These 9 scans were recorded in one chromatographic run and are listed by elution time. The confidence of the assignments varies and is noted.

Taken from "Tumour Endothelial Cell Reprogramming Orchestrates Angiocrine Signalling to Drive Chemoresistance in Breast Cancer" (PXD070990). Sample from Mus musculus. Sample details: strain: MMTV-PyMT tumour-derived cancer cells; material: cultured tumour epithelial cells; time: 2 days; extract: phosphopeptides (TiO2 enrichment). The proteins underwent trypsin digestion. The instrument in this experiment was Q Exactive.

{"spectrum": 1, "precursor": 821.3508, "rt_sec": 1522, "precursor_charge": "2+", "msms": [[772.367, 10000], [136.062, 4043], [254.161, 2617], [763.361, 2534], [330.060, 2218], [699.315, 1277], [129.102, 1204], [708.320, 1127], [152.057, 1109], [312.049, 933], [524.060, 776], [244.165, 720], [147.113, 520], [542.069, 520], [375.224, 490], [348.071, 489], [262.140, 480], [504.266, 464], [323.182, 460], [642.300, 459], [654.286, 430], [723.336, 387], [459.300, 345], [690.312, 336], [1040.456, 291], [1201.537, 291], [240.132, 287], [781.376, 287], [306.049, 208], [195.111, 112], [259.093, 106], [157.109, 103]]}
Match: RPS[Phospho]ESDKEEELDK
Est. probability: 0.75
Could also be: RPSES[Phospho]DKEEELDK (prob. 0.25)
Marked peaks under the best match:
m/z 129.102: y(1)-18
m/z 147.113: y(1)
m/z 254.161: b(2)
m/z 259.093: int(EE)
m/z 262.140: y(2)
m/z 323.182: b(3)-98
m/z 375.224: y(3)
m/z 504.266: y(4)
m/z 654.286: b(6)-98
m/z 699.315: b(12)-98^2
m/z 772.367: p-98^2
m/z 1040.456: b(9)-98

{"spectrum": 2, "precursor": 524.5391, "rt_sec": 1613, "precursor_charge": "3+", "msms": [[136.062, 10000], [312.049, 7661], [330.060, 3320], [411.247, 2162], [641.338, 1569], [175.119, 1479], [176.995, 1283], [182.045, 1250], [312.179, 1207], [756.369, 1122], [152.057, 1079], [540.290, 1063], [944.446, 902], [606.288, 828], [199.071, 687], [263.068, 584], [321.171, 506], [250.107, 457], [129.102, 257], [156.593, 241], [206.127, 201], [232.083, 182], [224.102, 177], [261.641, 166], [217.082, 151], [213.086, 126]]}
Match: DM[Oxidation]S[Phospho]PTSTDTEVHR
Est. probability: 0.95
Marked peaks:
m/z 156.593: y(2)^2
m/z 175.119: y(1)
m/z 199.071: b(2)-64
m/z 206.127: y(3)^2
m/z 261.641: y(4)-18^2
m/z 263.068: b(2)
m/z 312.179: y(2)
m/z 321.171: y(5)^2
m/z 411.247: y(3)
m/z 540.290: y(4)
m/z 606.288: y(11)-98^2
m/z 641.338: y(5)
m/z 756.369: y(6)
m/z 944.446: y(8)

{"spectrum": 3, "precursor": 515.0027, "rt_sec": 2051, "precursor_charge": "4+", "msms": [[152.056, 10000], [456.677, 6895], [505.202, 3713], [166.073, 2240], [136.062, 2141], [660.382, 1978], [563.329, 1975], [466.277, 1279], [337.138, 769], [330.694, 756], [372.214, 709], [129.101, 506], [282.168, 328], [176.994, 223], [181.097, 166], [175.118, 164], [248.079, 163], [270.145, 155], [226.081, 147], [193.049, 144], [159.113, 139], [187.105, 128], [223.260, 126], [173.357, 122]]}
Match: RRS[Phospho]PS[Phospho]PAPPPPPPPPPPR
Est. probability: 0.90
Marked peaks:
m/z 175.118: y(1)
m/z 282.168: y(5)^2
m/z 330.694: y(6)^2
m/z 337.138: b(8)^3
m/z 456.677: b(7)^2
m/z 466.277: y(4)
m/z 505.202: b(8)^2
m/z 563.329: y(5)
m/z 660.382: y(6)

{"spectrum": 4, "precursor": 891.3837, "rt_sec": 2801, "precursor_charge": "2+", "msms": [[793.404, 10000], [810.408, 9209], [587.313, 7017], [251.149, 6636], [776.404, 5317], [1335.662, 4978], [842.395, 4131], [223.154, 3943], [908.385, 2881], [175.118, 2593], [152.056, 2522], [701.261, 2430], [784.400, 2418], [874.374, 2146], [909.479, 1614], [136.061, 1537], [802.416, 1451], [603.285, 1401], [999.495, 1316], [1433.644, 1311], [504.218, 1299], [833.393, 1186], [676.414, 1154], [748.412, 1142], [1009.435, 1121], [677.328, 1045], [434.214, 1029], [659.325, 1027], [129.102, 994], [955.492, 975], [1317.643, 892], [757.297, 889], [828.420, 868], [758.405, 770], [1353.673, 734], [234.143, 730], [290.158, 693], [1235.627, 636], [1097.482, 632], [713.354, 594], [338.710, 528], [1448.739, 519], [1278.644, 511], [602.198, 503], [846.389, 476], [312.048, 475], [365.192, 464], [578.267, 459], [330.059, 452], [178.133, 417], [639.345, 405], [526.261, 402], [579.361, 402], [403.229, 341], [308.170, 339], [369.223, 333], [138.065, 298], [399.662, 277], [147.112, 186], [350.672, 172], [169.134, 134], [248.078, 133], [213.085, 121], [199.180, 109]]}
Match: HLGGS[Phospho]GSVVPGS[Phospho]PSLDR
Est. probability: 0.50
Could also be: HLGGSGS[Phospho]VVPGS[Phospho]PSLDR (prob. 0.50)
Marked peaks under the best match:
m/z 175.118: y(1)
m/z 223.154: a(2)
m/z 251.149: b(2)
m/z 290.158: b(3)-18
m/z 308.170: b(3)
m/z 365.192: b(4)
m/z 403.229: y(3)
m/z 434.214: b(5)-98
m/z 578.267: b(7)-98
m/z 587.313: y(5)
m/z 677.328: b(8)-98
m/z 713.354: y(7)-98
m/z 757.297: b(8)-18
m/z 776.404: b(9)-98
m/z 810.408: y(8)-98
m/z 842.395: p-98^2
m/z 846.389: a(9)
m/z 874.374: b(9)
m/z 908.385: y(8)
m/z 909.479: y(9)-98
m/z 1097.482: b(12)-98
m/z 1433.644: y(15)-98

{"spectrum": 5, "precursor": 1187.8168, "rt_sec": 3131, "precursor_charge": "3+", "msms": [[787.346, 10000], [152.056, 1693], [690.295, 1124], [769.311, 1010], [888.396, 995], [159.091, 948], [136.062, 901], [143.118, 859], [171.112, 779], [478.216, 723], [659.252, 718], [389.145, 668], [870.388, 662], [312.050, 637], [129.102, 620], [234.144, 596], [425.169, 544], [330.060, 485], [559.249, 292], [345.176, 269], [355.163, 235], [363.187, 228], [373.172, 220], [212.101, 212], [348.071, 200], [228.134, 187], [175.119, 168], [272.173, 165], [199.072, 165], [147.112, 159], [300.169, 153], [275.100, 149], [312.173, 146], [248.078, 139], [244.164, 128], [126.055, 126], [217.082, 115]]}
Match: AVSDWIDEQEKGNSELS[Phospho]EAENM[Oxidation]DTPPDDESK
Est. probability: 0.40
Could also be: AVSDWIDEQEKGNS[Phospho]ELSEAENM[Oxidation]DTPPDDESK (prob. 0.30); AVSDWIDEQEKGNSELSEAENM[Oxidation]DT[Phospho]PPDDESK (prob. 0.15)
Marked peaks under the best match:
m/z 129.102: y(1)-18
m/z 143.118: a(2)
m/z 147.112: y(1)
m/z 159.091: imm(W)
m/z 171.112: b(2)
m/z 199.072: int(SE-18)
m/z 217.082: int(SE)
m/z 234.144: y(2)
m/z 272.173: int(WI-28)
m/z 300.169: int(WI)
m/z 345.176: y(3)-18
m/z 355.163: b(4)-18
m/z 363.187: y(3)
m/z 373.172: b(4)
m/z 389.145: int(SDW)
m/z 425.169: int(PPDD)
m/z 478.216: y(4)
m/z 559.249: b(5)
m/z 690.295: y(6)
m/z 787.346: y(7)
m/z 870.388: y(8)-18
m/z 888.396: y(8)

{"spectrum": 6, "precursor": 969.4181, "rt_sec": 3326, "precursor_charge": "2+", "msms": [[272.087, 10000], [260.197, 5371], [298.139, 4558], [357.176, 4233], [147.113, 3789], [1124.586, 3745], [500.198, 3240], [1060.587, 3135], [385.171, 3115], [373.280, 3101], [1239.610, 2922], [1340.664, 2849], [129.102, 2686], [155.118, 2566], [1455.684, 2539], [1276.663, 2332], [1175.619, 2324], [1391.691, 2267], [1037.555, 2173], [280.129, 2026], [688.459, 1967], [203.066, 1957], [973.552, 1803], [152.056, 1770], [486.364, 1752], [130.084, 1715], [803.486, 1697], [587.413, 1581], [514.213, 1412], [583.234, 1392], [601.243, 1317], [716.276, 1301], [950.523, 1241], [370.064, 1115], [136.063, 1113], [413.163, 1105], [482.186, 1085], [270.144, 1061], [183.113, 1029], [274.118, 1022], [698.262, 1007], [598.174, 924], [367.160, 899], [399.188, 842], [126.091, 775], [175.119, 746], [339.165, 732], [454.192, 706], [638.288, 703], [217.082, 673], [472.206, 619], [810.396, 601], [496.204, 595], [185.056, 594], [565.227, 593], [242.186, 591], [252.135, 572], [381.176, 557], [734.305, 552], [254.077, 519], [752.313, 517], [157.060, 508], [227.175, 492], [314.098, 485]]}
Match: SDS[Phospho]LDTDSSM[Oxidation]DTTLILK
Est. probability: 0.95
Marked peaks:
m/z 129.102: y(1)-18
m/z 147.113: y(1)
m/z 185.056: b(2)-18
m/z 203.066: b(2)
m/z 217.082: int(DT)
m/z 227.175: int(LI)
m/z 242.186: y(2)-18
m/z 260.197: y(2)
m/z 272.087: b(3)-98
m/z 370.064: b(3)
m/z 373.280: y(3)
m/z 385.171: b(4)-98
m/z 486.364: y(4)
m/z 500.198: b(5)-98
m/z 587.413: y(5)
m/z 598.174: b(5)
m/z 601.243: b(6)-98
m/z 688.459: y(6)
m/z 716.276: b(7)-98
m/z 803.486: y(7)
m/z 950.523: y(8)
m/z 973.552: y(9)-64
m/z 1037.555: y(9)
m/z 1060.587: y(10)-64
m/z 1124.586: y(10)
m/z 1175.619: y(11)-64
m/z 1239.610: y(11)
m/z 1276.663: y(12)-64
m/z 1340.664: y(12)
m/z 1391.691: y(13)-64
m/z 1455.684: y(13)

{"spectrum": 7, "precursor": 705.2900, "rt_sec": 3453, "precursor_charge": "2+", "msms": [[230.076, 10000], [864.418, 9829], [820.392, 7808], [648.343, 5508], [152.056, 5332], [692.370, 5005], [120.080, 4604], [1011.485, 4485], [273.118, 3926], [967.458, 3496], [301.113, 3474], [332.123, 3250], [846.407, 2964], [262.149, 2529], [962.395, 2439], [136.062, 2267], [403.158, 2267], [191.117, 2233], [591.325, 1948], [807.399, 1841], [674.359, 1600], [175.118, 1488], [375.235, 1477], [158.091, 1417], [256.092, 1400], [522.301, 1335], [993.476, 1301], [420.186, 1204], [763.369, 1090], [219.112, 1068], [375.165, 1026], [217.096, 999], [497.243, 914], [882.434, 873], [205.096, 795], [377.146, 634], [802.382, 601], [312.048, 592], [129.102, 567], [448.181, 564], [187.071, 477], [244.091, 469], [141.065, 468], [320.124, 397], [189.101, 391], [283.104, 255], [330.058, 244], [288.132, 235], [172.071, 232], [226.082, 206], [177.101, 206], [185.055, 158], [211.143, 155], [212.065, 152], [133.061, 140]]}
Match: GGDAFGDTS[Phospho]FLSR
Est. probability: 0.95
Marked peaks:
m/z 120.080: imm(F)
m/z 158.091: y(1)-17
m/z 175.118: y(1)
m/z 177.101: int(FG-28)
m/z 187.071: int(DA)
m/z 191.117: int(AF-28)
m/z 205.096: int(FG)
m/z 212.065: b(3)-18
m/z 219.112: int(AF)
m/z 230.076: b(3)
m/z 244.091: int(GDA)
m/z 262.149: y(2)
m/z 273.118: a(4)
m/z 283.104: b(4)-18
m/z 301.113: b(4)
m/z 320.124: int(FGD)
m/z 375.235: y(3)
m/z 420.186: a(5)
m/z 448.181: b(5)
m/z 522.301: y(4)
m/z 591.325: y(5)-98
m/z 692.370: y(6)-98
m/z 807.399: y(7)-98
m/z 864.418: y(8)-98
m/z 962.395: y(8)
m/z 1011.485: y(9)-98

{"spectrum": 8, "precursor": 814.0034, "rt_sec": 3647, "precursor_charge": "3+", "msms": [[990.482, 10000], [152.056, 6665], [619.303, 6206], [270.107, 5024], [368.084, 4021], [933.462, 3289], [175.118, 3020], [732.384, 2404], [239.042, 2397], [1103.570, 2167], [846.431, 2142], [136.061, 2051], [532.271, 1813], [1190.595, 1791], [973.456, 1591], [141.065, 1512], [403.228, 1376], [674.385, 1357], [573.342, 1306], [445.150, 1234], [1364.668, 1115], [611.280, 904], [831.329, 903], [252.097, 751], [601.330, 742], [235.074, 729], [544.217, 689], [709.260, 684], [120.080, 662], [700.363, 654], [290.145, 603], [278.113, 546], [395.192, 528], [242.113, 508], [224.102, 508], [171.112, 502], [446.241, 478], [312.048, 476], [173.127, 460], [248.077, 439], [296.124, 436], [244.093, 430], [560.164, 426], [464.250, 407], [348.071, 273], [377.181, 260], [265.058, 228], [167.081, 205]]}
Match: S[Phospho]AEPS[Phospho]PTVM[Oxidation]SSSLGSNLSELDR
Est. probability: 0.75
Could also be: S[Phospho]AEPSPT[Phospho]VM[Oxidation]SSSLGSNLSELDR (prob. 0.20)
Marked peaks under the best match:
m/z 141.065: b(2)-98
m/z 171.112: int(LG)
m/z 175.118: y(1)
m/z 235.074: int(M[Oxidation]S)
m/z 239.042: b(2)
m/z 265.058: int(PS[Phospho])
m/z 270.107: b(3)-98
m/z 290.145: y(2)
m/z 368.084: b(3)
m/z 403.228: y(3)
m/z 532.271: y(4)
m/z 619.303: y(5)
m/z 709.260: int(PS[Phospho]PTVM[Oxidation])
m/z 732.384: y(6)
m/z 831.329: b(8)-98
m/z 846.431: y(7)
m/z 933.462: y(8)
m/z 973.456: y(9)-17
m/z 990.482: y(9)
m/z 1103.570: y(10)
m/z 1190.595: y(11)
m/z 1364.668: y(13)

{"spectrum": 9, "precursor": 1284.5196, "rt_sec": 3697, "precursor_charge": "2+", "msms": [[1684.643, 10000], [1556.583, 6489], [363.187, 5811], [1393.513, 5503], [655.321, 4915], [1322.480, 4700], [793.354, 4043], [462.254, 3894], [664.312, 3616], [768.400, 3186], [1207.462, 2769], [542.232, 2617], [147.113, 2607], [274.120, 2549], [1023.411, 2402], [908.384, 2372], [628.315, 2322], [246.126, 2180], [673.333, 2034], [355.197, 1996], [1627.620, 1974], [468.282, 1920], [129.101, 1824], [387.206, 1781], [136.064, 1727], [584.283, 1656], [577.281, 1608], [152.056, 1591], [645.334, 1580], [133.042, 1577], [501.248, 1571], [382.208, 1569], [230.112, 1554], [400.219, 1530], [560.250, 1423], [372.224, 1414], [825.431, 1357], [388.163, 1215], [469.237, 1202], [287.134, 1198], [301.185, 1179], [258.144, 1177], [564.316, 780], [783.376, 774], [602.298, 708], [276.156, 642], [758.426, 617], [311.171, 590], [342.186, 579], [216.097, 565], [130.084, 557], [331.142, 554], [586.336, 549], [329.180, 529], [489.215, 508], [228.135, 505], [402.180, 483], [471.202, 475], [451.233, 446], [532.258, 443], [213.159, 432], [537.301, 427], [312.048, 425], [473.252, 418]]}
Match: ATGGLC[Carbamidomethyl]LLGAYADS[Phospho]DDDESDVSEK
Est. probability: 0.99
Marked peaks:
m/z 129.101: y(1)-18
m/z 130.084: y(1)-17
m/z 133.042: imm(C(cam))
m/z 147.113: y(1)
m/z 216.097: int(TGG)
m/z 228.135: int(GGL)
m/z 230.112: b(3)
m/z 246.126: int(LC[Carbamidomethyl]-28)
m/z 258.144: y(2)-18
m/z 274.120: int(LC[Carbamidomethyl])
m/z 276.156: y(2)
m/z 287.134: b(4)
m/z 329.180: int(TGGL)
m/z 331.142: int(GLC[Carbamidomethyl])
m/z 363.187: y(3)
m/z 372.224: a(5)
m/z 382.208: b(5)-18
m/z 387.206: int(LC[Carbamidomethyl]L)
m/z 388.163: int(GGLC[Carbamidomethyl])
m/z 400.219: b(5)
m/z 462.254: y(4)
m/z 532.258: a(6)
m/z 542.232: b(6)-18
m/z 560.250: b(6)
m/z 577.281: y(5)
m/z 645.334: a(7)
m/z 655.321: b(7)-18
m/z 664.312: y(6)
m/z 673.333: b(7)
m/z 768.400: b(8)-18
m/z 793.354: y(7)
m/z 825.431: b(9)-18
m/z 908.384: y(8)
m/z 1023.411: y(9)
m/z 1207.462: y(11)-98
m/z 1322.480: y(12)-98
m/z 1393.513: y(13)-98
m/z 1556.583: y(14)-98
m/z 1627.620: y(15)-98
m/z 1684.643: y(16)-98